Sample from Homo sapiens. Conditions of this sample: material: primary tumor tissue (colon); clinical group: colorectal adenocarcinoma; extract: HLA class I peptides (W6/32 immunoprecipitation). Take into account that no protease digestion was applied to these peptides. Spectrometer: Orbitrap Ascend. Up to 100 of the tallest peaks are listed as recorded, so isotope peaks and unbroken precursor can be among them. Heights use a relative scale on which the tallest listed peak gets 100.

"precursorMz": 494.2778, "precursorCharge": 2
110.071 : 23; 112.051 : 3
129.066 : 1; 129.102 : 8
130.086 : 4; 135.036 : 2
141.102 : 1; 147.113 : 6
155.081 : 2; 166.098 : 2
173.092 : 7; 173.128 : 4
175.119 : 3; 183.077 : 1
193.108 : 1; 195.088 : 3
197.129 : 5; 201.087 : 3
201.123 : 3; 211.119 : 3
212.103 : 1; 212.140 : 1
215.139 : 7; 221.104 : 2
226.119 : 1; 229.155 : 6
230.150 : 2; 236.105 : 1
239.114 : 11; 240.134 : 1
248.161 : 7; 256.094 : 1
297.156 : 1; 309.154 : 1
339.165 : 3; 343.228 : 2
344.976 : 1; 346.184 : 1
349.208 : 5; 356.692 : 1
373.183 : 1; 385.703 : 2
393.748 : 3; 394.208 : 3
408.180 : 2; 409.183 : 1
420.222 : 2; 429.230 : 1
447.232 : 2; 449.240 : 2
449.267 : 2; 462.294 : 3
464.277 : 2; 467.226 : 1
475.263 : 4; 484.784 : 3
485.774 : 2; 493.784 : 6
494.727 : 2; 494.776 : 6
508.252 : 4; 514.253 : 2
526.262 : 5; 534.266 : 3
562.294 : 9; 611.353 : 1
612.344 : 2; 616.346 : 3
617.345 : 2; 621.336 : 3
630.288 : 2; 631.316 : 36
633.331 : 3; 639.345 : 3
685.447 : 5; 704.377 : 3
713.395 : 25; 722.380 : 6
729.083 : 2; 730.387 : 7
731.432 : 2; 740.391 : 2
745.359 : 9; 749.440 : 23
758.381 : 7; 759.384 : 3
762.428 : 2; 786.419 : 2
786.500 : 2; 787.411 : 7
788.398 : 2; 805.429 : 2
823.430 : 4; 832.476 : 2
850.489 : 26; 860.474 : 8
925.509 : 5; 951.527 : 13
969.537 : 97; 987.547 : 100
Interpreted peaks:
147.113	y1
248.161	y2
349.208	y3
462.294	y4
749.440	y7
850.489	y8
239.114	b2
526.262	b5
639.345	b6
740.391	b7
129.102	y1-H2O
130.086	y1-NH3
230.150	y2-H2O
731.432	y7-H2O
832.476	y8-H2O
221.104	b2-H2O
508.252	b5-H2O
621.336	b6-H2O
722.380	b7-H2O
823.430	b8-H2O
211.119	a2
611.353	a6
987.547	p
110.071	H immonium
Leading candidate: HTSTVLTTK - 99%
Modified residues: none | Theoretical neutral mass: 986.5397 Da | Matched intensity: 40% | Bonds covered: 6 of 8 | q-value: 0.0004 | Protein: Mucin-5B (MUC5B, Q9HC84) | Observed mass: 986.541 Da | Stretches of unproven order: S3-V5
Likely co-fragmented peptide: ELNPSTGNR (2+), giving y1 175.119, y3 346.184, y4 447.232, y5 534.266, y6 631.316, y7 745.359